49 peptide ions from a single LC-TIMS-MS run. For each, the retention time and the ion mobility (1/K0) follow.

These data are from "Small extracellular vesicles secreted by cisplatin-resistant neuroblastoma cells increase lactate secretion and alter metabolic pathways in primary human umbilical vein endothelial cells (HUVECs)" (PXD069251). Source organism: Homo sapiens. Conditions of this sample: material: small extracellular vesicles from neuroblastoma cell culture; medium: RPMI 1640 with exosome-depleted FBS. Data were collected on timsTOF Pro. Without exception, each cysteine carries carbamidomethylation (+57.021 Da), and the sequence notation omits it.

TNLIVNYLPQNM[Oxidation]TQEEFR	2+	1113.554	40.7	1.205
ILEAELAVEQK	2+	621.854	28.1	0.940
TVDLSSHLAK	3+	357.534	15.9	0.708
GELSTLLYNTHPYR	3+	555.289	32.3	0.857
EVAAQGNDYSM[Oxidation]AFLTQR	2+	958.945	29.5	1.112
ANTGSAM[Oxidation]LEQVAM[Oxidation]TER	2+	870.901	21.3	1.076
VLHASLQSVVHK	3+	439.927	16.6	0.773
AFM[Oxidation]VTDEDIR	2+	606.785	25.0	0.894
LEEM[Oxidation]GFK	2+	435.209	13.4	0.763
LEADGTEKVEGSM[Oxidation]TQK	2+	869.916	10.7	1.053
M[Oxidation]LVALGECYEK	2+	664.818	26.4	0.957
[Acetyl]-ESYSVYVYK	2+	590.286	29.7	0.929
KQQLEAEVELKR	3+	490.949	14.8	0.782
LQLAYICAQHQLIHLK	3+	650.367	34.4	0.909
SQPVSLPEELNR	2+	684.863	28.3	0.948
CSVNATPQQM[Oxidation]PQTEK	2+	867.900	11.1	1.048
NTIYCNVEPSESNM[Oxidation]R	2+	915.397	19.1	1.059
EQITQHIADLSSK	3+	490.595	22.3	0.834
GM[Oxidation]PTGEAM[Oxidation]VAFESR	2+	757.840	21.0	0.957
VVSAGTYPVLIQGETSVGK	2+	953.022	35.1	1.125
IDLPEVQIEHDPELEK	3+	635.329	35.4	0.835
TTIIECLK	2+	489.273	25.9	0.834
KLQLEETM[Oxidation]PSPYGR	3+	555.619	20.3	0.839
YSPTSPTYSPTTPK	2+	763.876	19.0	1.006
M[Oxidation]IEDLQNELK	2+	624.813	25.9	0.921
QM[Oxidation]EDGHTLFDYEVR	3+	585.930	28.6	0.853
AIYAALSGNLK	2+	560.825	29.4	0.884
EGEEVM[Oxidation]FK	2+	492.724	15.8	0.795
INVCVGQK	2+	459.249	14.8	0.775
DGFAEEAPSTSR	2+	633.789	17.4	0.924
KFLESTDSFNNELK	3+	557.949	27.0	0.791
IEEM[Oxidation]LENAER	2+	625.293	15.3	0.897
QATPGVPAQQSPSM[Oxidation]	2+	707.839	17.4	0.954
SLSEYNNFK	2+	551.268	19.6	0.860
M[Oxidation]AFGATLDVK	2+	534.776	26.0	0.845
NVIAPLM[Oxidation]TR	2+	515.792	22.4	0.840
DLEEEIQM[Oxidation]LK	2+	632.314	39.3	0.930
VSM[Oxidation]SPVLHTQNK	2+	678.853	10.2	0.974
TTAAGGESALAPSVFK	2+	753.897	29.9	1.005
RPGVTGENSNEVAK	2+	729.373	9.4	0.979
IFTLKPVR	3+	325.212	21.7	0.714
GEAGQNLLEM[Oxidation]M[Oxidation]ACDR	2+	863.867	22.4	1.024
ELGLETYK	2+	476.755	22.1	0.823
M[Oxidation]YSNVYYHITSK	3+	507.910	19.3	0.802
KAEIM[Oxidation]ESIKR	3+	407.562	9.3	0.743
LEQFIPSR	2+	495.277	24.4	0.823
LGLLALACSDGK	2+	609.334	37.7	0.941
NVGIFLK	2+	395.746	29.3	0.756
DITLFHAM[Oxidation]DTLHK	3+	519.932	27.2	0.788